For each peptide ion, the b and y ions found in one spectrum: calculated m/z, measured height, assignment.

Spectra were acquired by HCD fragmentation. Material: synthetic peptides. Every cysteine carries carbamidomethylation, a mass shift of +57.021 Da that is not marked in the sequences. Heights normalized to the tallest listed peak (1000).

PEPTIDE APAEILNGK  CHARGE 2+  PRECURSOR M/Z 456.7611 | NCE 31
pic 147.1128 / 133 "y1"
pic 169.0972 / 553 "b2"
pic 204.1343 / 78 "y2"
pic 240.1343 / 113 "b3"
pic 318.1772 / 197 "y3"
pic 372.7162 / 13 "y7^2"
pic 421.2425 / 1000 "y8^2"
pic 431.2613 / 199 "y4"
pic 482.2609 / 50 "b5"
pic 544.3453 / 153 "y5"
pic 595.3450 / 14 "b6"
pic 673.3879 / 355 "y6"
pic 709.3879 / 11 "b7"
pic 744.4250 / 470 "y7"
pic 841.4778 / 107 "y8"

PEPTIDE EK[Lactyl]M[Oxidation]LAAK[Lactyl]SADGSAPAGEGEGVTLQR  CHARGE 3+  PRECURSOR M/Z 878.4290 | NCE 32
pic 175.1190 / 299 "y1"
pic 303.1775 / 108 "y2"
pic 330.1660 / 185 "b2"
pic 331.1649 / 65 "b5^2"
pic 416.2616 / 65 "y3"
pic 430.2352 / 6 "y8^2"
pic 466.7415 / 68 "b7^2"
pic 477.2014 / 35 "b3"
pic 510.2575 / 16 "b8^2"
pic 517.3093 / 331 "y4"
pic 523.2673 / 39 "y10^2"
pic 545.7761 / 11 "b9^2"
pic 558.7858 / 11 "y11^2"
pic 590.2854 / 67 "b4"
pic 607.3122 / 726 "y12^2"
pic 616.3777 / 51 "y5"
pic 642.8307 / 126 "y13^2"
pic 661.3225 / 138 "b5"
pic 673.3992 / 213 "y6"
pic 686.3468 / 67 "y14^2"
pic 732.3597 / 280 "b6"
pic 802.4418 / 65 "y7"
pic 859.4632 / 190 "y8"
pic 932.4758 / 161 "b7"
pic 988.5058 / 278 "y9"
pic 1045.5272 / 278 "y10"
pic 1116.5643 / 121 "y11"
pic 1213.6172 / 1000 "y12"
pic 1262.5933 / 13 "b11"
pic 1284.6543 / 122 "y13"
pic 1371.6863 / 59 "y14"
pic 1428.7078 / 59 "y15"
pic 1543.7347 / 14 "y16"
pic 1701.8038 / 7 "y18"

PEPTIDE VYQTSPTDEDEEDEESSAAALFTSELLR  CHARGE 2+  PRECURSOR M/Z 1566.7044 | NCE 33
pic 175.1190 / 353 "y1"
pic 263.1390 / 181 "b2"
pic 288.2030 / 132 "y2"
pic 391.1976 / 216 "b3"
pic 401.2871 / 207 "y3"
pic 492.2453 / 71 "b4"
pic 530.3297 / 143 "y4"
pic 579.2773 / 48 "b5"
pic 617.3617 / 338 "y5"
pic 718.4094 / 668 "y6"
pic 865.4778 / 1000 "y7"
pic 978.5618 / 560 "y8"
pic 1049.5990 / 672 "y9"
pic 1120.6361 / 488 "y10"
pic 1191.6732 / 284 "y11"
pic 1278.7052 / 290 "y12"
pic 1321.0854 / 52 "y24^2"
pic 1365.7373 / 456 "y13"
pic 1494.7799 / 218 "y14"
pic 1623.8224 / 137 "y15"
pic 1738.8494 / 134 "y16"
pic 1867.8920 / 52 "y17"

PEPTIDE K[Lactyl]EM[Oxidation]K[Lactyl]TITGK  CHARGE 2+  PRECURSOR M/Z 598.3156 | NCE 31
pic 147.1128 / 358 "y1"
pic 204.1343 / 1000 "y2"
pic 305.1819 / 992 "y3"
pic 330.1660 / 408 "b2"
pic 389.6862 / 22 "b5^2"
pic 418.2660 / 285 "y4"
pic 477.2014 / 220 "b3"
pic 496.7521 / 28 "b7^2"
pic 498.2575 / 15 "y8^2"
pic 519.3137 / 321 "y5"
pic 677.3174 / 122 "b4"
pic 719.4298 / 257 "y6"
pic 778.3651 / 143 "b5"
pic 866.4652 / 552 "y7"
pic 891.4492 / 29 "b6"
pic 992.4969 / 35 "b7"
pic 995.5078 / 275 "y8"

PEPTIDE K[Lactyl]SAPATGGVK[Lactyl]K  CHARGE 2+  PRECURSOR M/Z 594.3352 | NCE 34
pic 147.1128 / 56 "y1"
pic 288.1554 / 213 "b2"
pic 331.1976 / 10 "y6^2"
pic 347.2289 / 206 "y2"
pic 359.1925 / 456 "b3"
pic 415.2425 / 136 "y8^2"
pic 446.2973 / 34 "y3"
pic 450.7611 / 43 "y9^2"
pic 503.3188 / 51 "y4"
pic 527.2824 / 7 "b5"
pic 560.3402 / 143 "y5"
pic 628.3301 / 5 "b6"
pic 661.3879 / 212 "y6"
pic 685.3515 / 3 "b7"
pic 732.4250 / 142 "y7"
pic 742.3730 / 3 "b8"
pic 829.4778 / 1000 "y8"
pic 841.4414 / 16 "b9"
pic 900.5149 / 366 "y9"
pic 987.5469 / 241 "y10"
pic 1041.5575 / 3 "b10"

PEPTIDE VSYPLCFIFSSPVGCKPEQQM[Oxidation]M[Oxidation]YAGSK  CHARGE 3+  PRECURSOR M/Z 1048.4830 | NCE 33
pic 147.1128 / 241 "y1"
pic 181.6053 / 292 "y4^2"
pic 187.1077 / 271 "b2"
pic 234.1448 / 170 "y2"
pic 291.1663 / 774 "y3"
pic 362.2034 / 544 "y4"
pic 447.2238 / 144 "b4"
pic 525.2667 / 432 "y5"
pic 672.3021 / 160 "y6"
pic 715.3262 / 158 "y12^2"
pic 819.3375 / 132 "y7"
pic 1301.5500 / 1000 "y11"
pic 1310.0912 / 114 "b22^2"
pic 1429.6450 / 121 "y12"
pic 1455.6521 / 159 "b25^2"

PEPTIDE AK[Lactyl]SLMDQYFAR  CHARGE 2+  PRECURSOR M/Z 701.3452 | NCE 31
pic 175.1190 / 182 "y1"
pic 246.1561 / 101 "y2"
pic 272.1605 / 523 "b2"
pic 359.1925 / 304 "b3"
pic 393.2245 / 100 "y3"
pic 472.2766 / 51 "b4"
pic 522.2526 / 7 "y8^2"
pic 556.2878 / 88 "y4"
pic 603.3171 / 3 "b5"
pic 665.8267 / 9 "y10^2"
pic 684.3464 / 289 "y5"
pic 799.3734 / 286 "y6"
pic 930.4138 / 321 "y7"
pic 1009.4659 / 5 "b8"
pic 1043.4979 / 247 "y8"
pic 1130.5299 / 1000 "y9"
pic 1330.6460 / 2 "y10"

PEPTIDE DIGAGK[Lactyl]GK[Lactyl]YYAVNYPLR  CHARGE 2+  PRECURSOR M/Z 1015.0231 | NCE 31
pic 175.1190 / 433 "y1"
pic 229.1183 / 246 "b2"
pic 286.1397 / 454 "b3"
pic 288.2030 / 86 "y2"
pic 357.1768 / 219 "b4"
pic 385.2558 / 745 "y3"
pic 414.1983 / 125 "b5"
pic 548.3191 / 315 "y4"
pic 614.3144 / 336 "b6"
pic 662.3621 / 647 "y5"
pic 671.3359 / 100 "b7"
pic 679.8588 / 13 "y10^2"
pic 684.3457 / 14 "b12^2"
pic 741.3672 / 88 "b13^2"
pic 761.4304 / 362 "y6"
pic 808.4276 / 43 "y12^2"
pic 822.8989 / 17 "b14^2"
pic 832.4676 / 497 "y7"
pic 871.4520 / 124 "b8"
pic 872.4568 / 67 "y14^2"
pic 900.9676 / 14 "y15^2"
pic 995.5309 / 685 "y8"
pic 1034.5153 / 123 "b9"
pic 1158.5942 / 694 "y9"
pic 1268.6157 / 41 "b11"
pic 1358.7103 / 172 "y10"
pic 1367.6842 / 12 "b12"
pic 1415.7318 / 1000 "y11"
pic 1481.7271 / 49 "b13"
pic 1615.8479 / 28 "y12"
pic 1672.8694 / 136 "y13"
pic 1800.9279 / 21 "y15"